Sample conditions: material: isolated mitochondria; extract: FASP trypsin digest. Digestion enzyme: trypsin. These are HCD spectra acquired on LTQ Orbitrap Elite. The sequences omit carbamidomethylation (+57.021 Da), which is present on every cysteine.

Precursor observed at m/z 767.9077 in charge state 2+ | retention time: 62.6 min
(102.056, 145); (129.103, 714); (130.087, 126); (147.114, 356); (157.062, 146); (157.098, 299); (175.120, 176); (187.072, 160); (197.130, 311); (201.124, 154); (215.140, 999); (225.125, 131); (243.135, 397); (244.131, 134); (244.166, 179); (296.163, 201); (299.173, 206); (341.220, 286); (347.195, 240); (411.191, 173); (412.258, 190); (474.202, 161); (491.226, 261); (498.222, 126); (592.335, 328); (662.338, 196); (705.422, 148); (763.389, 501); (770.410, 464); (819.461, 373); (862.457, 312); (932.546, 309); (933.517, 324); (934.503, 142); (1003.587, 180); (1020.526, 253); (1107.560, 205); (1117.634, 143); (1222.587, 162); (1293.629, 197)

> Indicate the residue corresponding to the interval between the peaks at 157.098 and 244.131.
Subtraction gives 87.033, which matches the residue mass of serine (S) (87.032).

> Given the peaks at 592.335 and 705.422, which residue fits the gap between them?
The step is 113.087; leucine or isoleucine (L/I) has residue mass 113.084 and matches it.

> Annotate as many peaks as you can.
147.114 y1
592.335 y6
705.422 y7
819.461 y8
932.546 y9
1003.587 y10
1117.634 y11
157.098 b2
244.131 b3
130.087 y1-NH3
129.103 a2
299.173 internal NAL
341.220 internal LNI
412.258 internal ALNI

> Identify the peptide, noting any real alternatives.
1) GVSSSNALNISTSAVK, probability 0.99

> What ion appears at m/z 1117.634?
The ion at m/z 1117.634 is y11, corresponding to the last 11 residues (NALNISTSAVK), charge 1+.